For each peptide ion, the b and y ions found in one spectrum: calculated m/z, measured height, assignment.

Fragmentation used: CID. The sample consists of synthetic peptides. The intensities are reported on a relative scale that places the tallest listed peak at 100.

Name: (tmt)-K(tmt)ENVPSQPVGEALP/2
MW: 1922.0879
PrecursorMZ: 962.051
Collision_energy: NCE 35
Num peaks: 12
621.3663 4 b7++
682.3770 2 y7
716.4707 1 b2
719.4269 8 b9++
747.9377 3 b10++
812.4590 9 b11++
830.5136 1 b3
847.9775 59 b12++
904.5195 100 b13++
929.5820 12 b4
994.5204 1 y10
1241.7255 8 b7

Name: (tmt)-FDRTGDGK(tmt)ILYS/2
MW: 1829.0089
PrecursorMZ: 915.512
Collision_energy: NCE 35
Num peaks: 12
492.2656 22 b2
668.3747 28 b8++
669.8826 44 y10++
724.9167 44 b9++
749.4144 6 b4
781.4587 78 b10++
806.4358 11 b5
862.9904 100 b11++
909.5607 11 y6
921.4628 72 b6
1182.6567 6 y9
1338.7579 11 y10

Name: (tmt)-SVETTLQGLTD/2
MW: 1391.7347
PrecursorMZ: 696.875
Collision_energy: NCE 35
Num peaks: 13
235.0925 33 y2
405.1980 20 y4
416.2707 13 b2
533.2566 67 y5
545.3132 40 b3
646.3406 73 y6
747.4086 33 b5
848.4360 13 y8
860.4927 93 b6
977.4786 13 y9
988.5513 100 b7
1045.5728 53 b8
1158.6567 73 b9

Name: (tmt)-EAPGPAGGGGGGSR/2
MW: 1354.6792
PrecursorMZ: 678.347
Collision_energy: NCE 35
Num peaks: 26
319.1725 1 y3
359.2128 49 b1
376.1939 4 y4
386.6884 2 y10++
415.1992 1 y11++
430.2499 43 b2
433.2154 2 y5
463.7256 4 y12++
490.2368 4 y6
499.2441 5 y13++
527.3027 3 b3
547.2583 4 y7
584.3242 9 b4
604.2798 11 y8
752.4140 10 b6
772.3696 9 y10
809.4355 5 b7
829.3911 9 y11
866.4570 5 b8
923.4784 3 b9
926.4438 100 y12
980.4999 5 b10
997.4810 35 y13
1037.5214 5 b11
1094.5428 2 b12
1181.5748 6 b13

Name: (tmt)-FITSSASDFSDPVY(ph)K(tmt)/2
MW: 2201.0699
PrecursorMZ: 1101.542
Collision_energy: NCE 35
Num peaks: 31
376.2757 12 y1
377.2386 7 b1
490.3227 8 b2
591.3704 5 b3
619.3054 7 y2
640.2941 1 y8++
678.4024 4 b4
718.3738 3 y3
719.3287 2 y10++
765.4344 5 b5
815.4266 100 y4
836.4716 7 b6
856.8845 2 y13++
923.5035 6 b7
930.4535 16 y5
1017.4855 9 y6
1038.5305 45 b8
1164.5540 21 y7
1185.5989 8 b9
1272.6310 8 b10
1279.5809 4 y8
1366.6129 5 y9
1387.6578 72 b11
1437.6500 4 y10
1484.7107 1 b12
1524.6821 4 y11
1583.7791 3 b13
1611.7141 3 y12
1712.7617 3 y13
1825.8458 3 y14
1826.8087 3 b14

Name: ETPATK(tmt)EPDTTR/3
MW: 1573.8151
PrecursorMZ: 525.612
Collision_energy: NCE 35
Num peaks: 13
231.0975 4 b2
295.1506 22 y5++
377.2143 4 y3
429.2502 4 b6++
492.2412 4 y4
493.7714 16 b7++
500.2351 2 b5
538.3009 14 y7++
588.8247 4 y8++
589.2940 100 y5
624.3433 4 y9++
672.8697 56 y10++
718.3366 22 y6

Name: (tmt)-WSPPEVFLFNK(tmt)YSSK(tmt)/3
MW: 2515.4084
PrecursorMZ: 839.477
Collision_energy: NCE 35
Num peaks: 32
376.2757 9 y1
416.2495 29 b1
463.3078 11 y2
503.2816 48 b2
535.8342 8 y5++
550.3398 21 y3
592.8556 16 y6++
600.3343 1 b3
713.4031 30 y4
722.9318 18 y8++
796.4661 18 y9++
826.4297 11 b5
846.0002 16 y10++
902.5135 32 b11++
910.5215 5 y11++
925.4981 12 b6
959.0479 18 y12++
984.0452 12 b12++
1007.5743 100 y13++
1027.5612 14 b13++
1051.0903 54 y14++
1070.6610 13 y5
1072.5665 10 b7
1184.7040 17 y6
1185.6505 14 b8
1331.7723 14 y7
1332.7190 10 b9
1444.8564 6 y8
1446.7620 3 b10
1591.9248 6 y9
1690.9933 1 y10
1917.0886 2 y12

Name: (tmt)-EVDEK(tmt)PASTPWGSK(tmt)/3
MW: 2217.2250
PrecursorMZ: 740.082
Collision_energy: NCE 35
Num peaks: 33
359.2128 11 b1
376.2757 10 y1
402.2343 7 y5++
452.7581 1 y6++
458.2812 6 b2
463.3078 8 y2
520.3292 27 y3
530.3080 34 b5++
573.3082 79 b3
578.8344 5 b6++
580.3191 5 y9++
614.3529 18 b7++
657.8689 35 b8++
702.3508 20 b4
706.4086 15 y4
708.3928 83 b9++
756.9191 2 b10++
758.9481 34 y10++
803.4613 97 y5
823.4693 100 y11++
849.9588 9 b11++
878.4695 9 b12++
880.9828 13 y12++
904.5090 16 y6
921.9855 4 b13++
930.5170 24 y13++
991.5410 16 y7
1059.6086 8 b5
1062.5781 4 y8
1159.6309 30 y9
1227.6985 2 b7
1314.7306 2 b8
1415.7782 4 b9

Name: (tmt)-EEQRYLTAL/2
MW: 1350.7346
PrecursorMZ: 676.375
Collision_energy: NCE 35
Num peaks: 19
304.1867 1 y3
359.2128 14 b1
386.7112 18 b4++
468.2429 9 b5++
488.2554 41 b2
497.2718 2 y8++
524.7849 15 b6++
575.3087 39 b7++
580.3341 2 y5
610.8273 100 b8++
616.3140 8 b3
736.4352 3 y6
772.4151 3 b4
864.4938 42 y7
935.4784 1 b5
993.5364 14 y8
1048.5625 4 b6
1149.6101 2 b7
1220.6472 1 b8

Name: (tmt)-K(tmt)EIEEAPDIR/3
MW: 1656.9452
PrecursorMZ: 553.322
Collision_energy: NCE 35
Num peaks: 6
175.1190 1 y1
288.2030 24 y2
358.7390 2 b2++
479.8023 1 b4++
579.8422 8 b6++
685.8820 100 b8++

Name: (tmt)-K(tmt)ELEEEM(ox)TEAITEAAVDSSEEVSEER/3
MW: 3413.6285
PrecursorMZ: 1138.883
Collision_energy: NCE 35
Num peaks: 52
433.2041 2 y3
479.8023 1 b4++
520.2361 13 y4
544.3236 2 b5++
587.4281 2 b1
608.8449 2 b6++
619.3046 6 y5
682.3626 3 b7++
716.4707 1 b2
732.8865 3 b8++
748.3472 9 y6
797.4077 21 b9++
829.5547 1 b3
832.9263 50 b10++
875.9025 6 y16++
877.3898 7 y7
889.4683 53 b11++
939.9922 22 b12++
958.5974 4 b4
964.4218 12 y8
1004.5135 43 b13++
1026.4662 2 y19++
1040.0320 74 b14++
1051.4539 29 y9
1075.5505 100 b15++
1087.6399 3 b5
1099.9839 2 y20++
1125.0848 21 b16++
1166.4807 49 y10
1182.5983 42 b17++
1216.6825 5 b6
1226.1143 12 b18++
1265.5492 36 y11
1269.6302 5 b19++
1293.5479 1 y23++
1334.1516 7 b20++
1336.5863 36 y12
1363.7179 1 b7
1398.6729 19 b21++
1407.6234 26 y13
1448.2070 41 b22++
1464.7656 1 b8
1491.7231 6 b23++
1536.6660 12 y14
1556.2444 9 b24++
1593.8082 3 b9
1620.7657 9 b25++
1637.7136 24 y15
1664.8453 2 b10
1750.7977 5 y16
1777.9294 4 b11
1821.8348 3 y17

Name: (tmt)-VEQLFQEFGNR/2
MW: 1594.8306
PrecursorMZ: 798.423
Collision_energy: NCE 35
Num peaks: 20
329.2386 37 b1
346.1833 8 y3
458.2812 56 b2
493.2518 92 y4
505.7563 1 y8++
569.7856 6 y9++
586.3398 60 b3
622.2944 18 y5
699.4238 77 b4
750.3529 29 y6
846.4922 54 b5
897.4213 47 y7
974.5508 56 b6
1010.5054 35 y8
1103.5934 100 b7
1138.5640 70 y9
1250.6619 30 b8
1267.6066 79 y10
1307.6833 7 b9
1421.7262 18 b10